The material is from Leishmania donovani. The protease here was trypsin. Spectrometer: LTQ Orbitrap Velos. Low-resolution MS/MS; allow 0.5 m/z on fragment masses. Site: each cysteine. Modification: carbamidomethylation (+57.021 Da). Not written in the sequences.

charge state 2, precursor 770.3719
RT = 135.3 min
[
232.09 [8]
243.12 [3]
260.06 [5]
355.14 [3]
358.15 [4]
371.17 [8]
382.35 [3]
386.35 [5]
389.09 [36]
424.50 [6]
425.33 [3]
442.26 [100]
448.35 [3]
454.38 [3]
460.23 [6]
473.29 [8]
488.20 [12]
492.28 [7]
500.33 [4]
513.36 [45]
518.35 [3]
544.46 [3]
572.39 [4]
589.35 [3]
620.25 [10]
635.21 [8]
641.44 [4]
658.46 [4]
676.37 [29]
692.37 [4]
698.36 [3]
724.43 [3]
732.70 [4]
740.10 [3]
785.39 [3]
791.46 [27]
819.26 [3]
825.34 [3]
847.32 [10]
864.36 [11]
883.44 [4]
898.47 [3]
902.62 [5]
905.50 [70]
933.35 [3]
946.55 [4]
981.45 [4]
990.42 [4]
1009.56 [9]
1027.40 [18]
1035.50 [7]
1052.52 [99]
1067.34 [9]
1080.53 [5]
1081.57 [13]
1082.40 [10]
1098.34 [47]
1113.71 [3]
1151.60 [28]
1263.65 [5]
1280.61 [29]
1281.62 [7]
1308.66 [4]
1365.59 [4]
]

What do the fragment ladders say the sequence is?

Precursor m/z 770.3719 at 2+ works out to 1538.729 Da neutral mass.

y series, read from the C-terminus, beginning at water plus a proton (19.018):
y? 442.26: +423.24 = an unassigned stretch
y? 513.36: +71.10 = A
y? 676.37: +163.01 = Y
y? 791.46: +115.09 = D
y? 905.50: +114.04 = N
y? 1052.52: +147.02 = F
y? 1151.60: +99.08 = V
y? 1280.61: +129.01 = E
From the last y ion to the intact peptide (MH+): 259.13 = possibly C(+57.02) + V, or K/Q + M (order not shown)

b-ion series, N-terminus onward, starting at 1.007 (a proton):
b2 260.06: +259.05 = possibly C(+57.02) + V, or K/Q + M (order not shown)
b3 389.09: +129.03 = E
b4 488.20: +99.11 = V
b5 635.21: +147.01 = F
b7 864.36: +229.15 = possibly D + N, or K/Q + T (order not shown)
b8 1027.40: +163.04 = Y
b9 1098.34: +70.94 = A
b11 1308.66: +210.32 = possibly L/I + P (order not shown)
b12 1365.59: +56.93 = G
Gap from the last b ion to MH+ - H2O: 156.14 = R

Sequence with mass gaps: <gap 259.05>EVFNDYA<gap 210.32>GR.

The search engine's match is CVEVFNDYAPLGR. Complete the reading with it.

C[Carbamidomethyl]V accounts for the 259.05 gap (calc. 259.099).
PL accounts for the 210.32 gap (calc. 210.137).
Calculated mass 1538.719 Da; observed 1538.729 Da.

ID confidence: 0.99
Assigned peaks:
| m/z | ion |
|---|---|
| 442.26 | y4 |
| 513.36 | y5 |
| 676.37 | y6 |
| 791.46 | y7 |
| 905.50 | y8 |
| 1052.52 | y9 |
| 1151.60 | y10 |
| 1280.61 | y11 |
| 260.06 | b2 |
| 389.09 | b3 |
| 488.20 | b4 |
| 635.21 | b5 |
| 864.36 | b7 |
| 1027.40 | b8 |
| 1098.34 | b9 |
| 1308.66 | b11 |
| 1365.59 | b12 |
| 1035.50 | y9-NH3 |
| 1263.65 | y11-NH3 |
| 243.12 | b2-NH3 |
| 371.17 | b3-H2O |
| 847.32 | b7-NH3 |
| 1080.53 | b9-H2O |
| 1081.57 | b9-NH3 |
| 460.23 | a4 |
| 1082.40 | b9-NH3 isotope |
| 1281.62 | y11 isotope |